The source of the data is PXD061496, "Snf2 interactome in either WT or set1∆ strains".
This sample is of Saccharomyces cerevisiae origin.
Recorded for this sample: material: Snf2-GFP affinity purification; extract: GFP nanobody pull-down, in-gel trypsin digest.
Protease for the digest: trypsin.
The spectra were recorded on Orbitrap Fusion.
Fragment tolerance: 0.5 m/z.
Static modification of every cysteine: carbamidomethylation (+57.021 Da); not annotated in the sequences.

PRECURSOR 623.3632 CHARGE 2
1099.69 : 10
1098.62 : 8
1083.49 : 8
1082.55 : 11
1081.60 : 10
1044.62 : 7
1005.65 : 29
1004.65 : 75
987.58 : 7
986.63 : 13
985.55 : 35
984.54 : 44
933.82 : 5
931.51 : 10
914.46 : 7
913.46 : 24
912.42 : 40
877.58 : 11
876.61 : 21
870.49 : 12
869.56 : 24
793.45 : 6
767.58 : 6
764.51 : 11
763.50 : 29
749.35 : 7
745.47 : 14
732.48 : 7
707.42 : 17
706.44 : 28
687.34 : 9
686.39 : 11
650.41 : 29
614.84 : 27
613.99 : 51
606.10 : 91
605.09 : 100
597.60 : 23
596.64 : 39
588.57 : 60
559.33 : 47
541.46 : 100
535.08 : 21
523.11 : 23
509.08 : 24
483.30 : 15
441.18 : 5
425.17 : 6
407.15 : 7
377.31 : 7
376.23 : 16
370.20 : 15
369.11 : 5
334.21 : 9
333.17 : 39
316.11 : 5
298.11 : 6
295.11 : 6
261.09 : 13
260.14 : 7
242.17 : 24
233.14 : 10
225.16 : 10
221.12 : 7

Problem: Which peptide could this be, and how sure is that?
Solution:
- IQQLIS(+27.99)QFLK [90%]

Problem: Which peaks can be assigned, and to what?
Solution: b2-NH3 = 225.16; b2 = 242.17; y2 = 260.14; b3 = 370.20; b4 = 483.30; precursor-H2O^2+ = 613.99; y5 = 650.41; y6-H2O = 745.47; y6 = 763.50; y6 iso1 = 764.51; y7 = 876.61; y7 iso1 = 877.58; y8 = 1004.65; y8 iso1 = 1005.65; b9-H2O = 1081.60; b9 = 1099.69

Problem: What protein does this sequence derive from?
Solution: Transcription regulatory protein SNF11 (SNF11, P38956), residues 106 to 115.

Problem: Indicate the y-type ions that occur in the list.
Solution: y2, y5, y6, y7 and y8.